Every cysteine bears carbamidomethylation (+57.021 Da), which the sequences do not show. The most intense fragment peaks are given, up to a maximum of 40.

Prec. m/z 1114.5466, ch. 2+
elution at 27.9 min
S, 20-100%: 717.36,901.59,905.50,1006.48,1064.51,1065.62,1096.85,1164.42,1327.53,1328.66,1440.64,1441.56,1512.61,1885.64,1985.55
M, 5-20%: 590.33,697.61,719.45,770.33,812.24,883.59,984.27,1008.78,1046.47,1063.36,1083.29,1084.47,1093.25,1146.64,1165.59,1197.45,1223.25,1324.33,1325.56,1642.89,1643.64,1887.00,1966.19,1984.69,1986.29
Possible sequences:
* KVDGSVMALYGTTGEESTSAPK - high, 99%
Modifications: none | Formula: C94H154N24O36S | Precursor error: +4.9 ppm | Backbone bonds with an ion: 11 of 21 | Protein match: Trans sialidase, putative (Tb05.29K2.440, Q57VW9) | Residues: 442-463 | Protein's organism: Trypanosoma brucei | Stretches of unproven order: K1-D3, G4-V6, G11-T12, G14-E15, S17-A20, P21-K22
Peak annotations: y6 590.33, y7 719.45, y9 905.50, y10 1006.48, y12 1164.42, y13 1327.53, y14 1440.64, y16 1642.89, y19 1885.64, b7 717.36, b9 901.59, b10 1064.51, b20 1984.69, y12-H2O 1146.64, b8-H2O 770.33, b9-H2O 883.59, b10-H2O 1046.47, b10 iso1 1065.62, y12 iso1 1165.59, y13 iso1 1328.66, y14 iso1 1441.56

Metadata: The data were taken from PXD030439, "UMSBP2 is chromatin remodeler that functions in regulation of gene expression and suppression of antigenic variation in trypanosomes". Species of origin: Trypanosoma brucei. The sample: material: cell lysate; treatment: affinity pull-down with TbUMSBP2 bait; extract: high-salt eluate, SDS-PAGE gel band, tryptic digest. Enzyme used for proteolysis: trypsin. Acquisition: CID on LTQ Orbitrap. Expect fragment mass errors of up to 0.5 m/z.